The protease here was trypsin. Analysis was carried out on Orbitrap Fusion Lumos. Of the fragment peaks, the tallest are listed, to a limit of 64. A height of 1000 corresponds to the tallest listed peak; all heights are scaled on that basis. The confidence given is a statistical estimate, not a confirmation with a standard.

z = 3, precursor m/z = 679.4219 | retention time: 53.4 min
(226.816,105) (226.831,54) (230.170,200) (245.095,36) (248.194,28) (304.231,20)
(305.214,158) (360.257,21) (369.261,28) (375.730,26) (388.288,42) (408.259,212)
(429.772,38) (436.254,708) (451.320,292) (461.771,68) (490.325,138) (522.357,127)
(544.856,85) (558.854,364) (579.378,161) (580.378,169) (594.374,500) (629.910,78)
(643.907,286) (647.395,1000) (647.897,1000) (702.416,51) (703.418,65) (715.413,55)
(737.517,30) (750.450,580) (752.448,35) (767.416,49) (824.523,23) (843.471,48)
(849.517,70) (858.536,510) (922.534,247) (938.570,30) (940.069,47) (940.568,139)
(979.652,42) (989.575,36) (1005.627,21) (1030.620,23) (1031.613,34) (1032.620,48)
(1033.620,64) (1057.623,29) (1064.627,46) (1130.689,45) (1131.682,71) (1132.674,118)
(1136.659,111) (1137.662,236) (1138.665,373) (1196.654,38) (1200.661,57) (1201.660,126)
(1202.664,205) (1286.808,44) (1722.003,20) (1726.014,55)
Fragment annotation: 305.214 -> intact tag, 369.261 -> b1++, 375.730 -> y4++, 451.320 -> y1+, 490.325 -> b3++, 522.357 -> y2+, 558.854 -> b4++, 594.374 -> b5++, 643.907 -> b6++, 737.517 -> b1+, 750.450 -> y4+, 849.517 -> y5+, 979.652 -> b3+, 1057.623 -> y7+, 1286.808 -> b6+
Rank 1: (+304.21)-K(+304.21)LEHAVPMAK(+304.21) (prob. 0.99)
Mods: a TMTpro tag on the N-terminus, a TMTpro tag on K1 and a TMTpro tag on K10
Formula: C74[13C]21H161N17[15N]6O22S
Calculated mass: 2035.2434 Da
Precursor mass error: +0.2 ppm
Intensity explained: 28%
Precursor neutral mass: 2035.244 Da